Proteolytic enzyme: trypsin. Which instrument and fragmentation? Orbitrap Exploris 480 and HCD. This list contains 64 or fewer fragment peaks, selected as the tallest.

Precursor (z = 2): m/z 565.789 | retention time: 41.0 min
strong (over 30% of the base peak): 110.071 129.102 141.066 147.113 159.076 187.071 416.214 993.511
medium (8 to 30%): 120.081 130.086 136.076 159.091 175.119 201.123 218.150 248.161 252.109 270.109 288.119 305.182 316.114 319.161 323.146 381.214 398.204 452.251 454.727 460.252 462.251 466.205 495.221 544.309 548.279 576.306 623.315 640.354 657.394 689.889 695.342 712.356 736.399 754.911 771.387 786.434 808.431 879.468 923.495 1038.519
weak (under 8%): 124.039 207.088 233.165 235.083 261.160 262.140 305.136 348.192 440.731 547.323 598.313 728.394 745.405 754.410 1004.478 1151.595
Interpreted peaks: y1 at 175.119; y6 at 548.279; y7 at 695.342; y8 at 808.431; y9 at 879.468; y10 at 993.511; b2 at 252.109; b3 at 323.146; b2-NH3 at 235.083; b3-H2O at 305.136; b6-NH3(2+) at 319.161; imm. H at 110.071; imm. F at 120.081
Proposed peptide: HNALFAGGSTR
Assignment confidence: 99%
Other contenders: none
PTMs: none | Theoretical neutral mass: 1129.5629 Da | Intensity explained: 25% | Backbone bonds with an ion: 6 of 10 | Neutral mass: 1129.563 Da | Order taken from the database: A6-T10